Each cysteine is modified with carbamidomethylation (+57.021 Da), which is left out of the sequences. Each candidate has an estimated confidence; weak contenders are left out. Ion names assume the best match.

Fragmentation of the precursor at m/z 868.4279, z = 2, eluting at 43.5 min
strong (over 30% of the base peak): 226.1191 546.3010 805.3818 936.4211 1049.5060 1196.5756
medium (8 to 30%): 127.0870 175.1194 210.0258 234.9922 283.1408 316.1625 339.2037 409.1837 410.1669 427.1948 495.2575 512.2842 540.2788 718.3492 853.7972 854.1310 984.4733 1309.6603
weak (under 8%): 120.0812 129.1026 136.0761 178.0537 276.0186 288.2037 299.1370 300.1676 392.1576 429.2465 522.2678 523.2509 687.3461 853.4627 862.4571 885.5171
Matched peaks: 175.1194 is y1, 546.3010 is y5, 718.3492 is y7, 805.3818 is y8, 936.4211 is y9, 1049.5060 is y10, 1196.5756 is y11, 1309.6603 is y12, 299.1370 is b4, 427.1948 is b5, 540.2788 is b6, 687.3461 is b7, 409.1837 is b5-H2O, 410.1669 is b5-NH3, 522.2678 is b6-H2O, 523.2509 is b6-NH3, 512.2842 is a6, 226.1191 is int. PQ, 283.1408 is int. GPQ, 339.2037 is int. PQI, 120.0812 is imm. F
Possible sequences:
  SGGPQIFLMSGDGTNVR 99%
Modifications: none; Chemical formula: C73H118N22O25S; Theoretical neutral mass: 1734.8359 Da; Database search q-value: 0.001; Protein match: TolB protein, periplasmic protein involved in the tonb-independent uptake of group A colicins (NITINOP_1947, A0A0S4KRE9); Protein positions: 322-338; Taxon: Candidatus Nitrospira

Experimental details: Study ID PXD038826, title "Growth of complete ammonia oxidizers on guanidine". The material is from Candidatus Nitrospira inopinata. Protease: trypsin. The peptide ions were fragmented by HCD; the mass spectrometer was Q Exactive HF.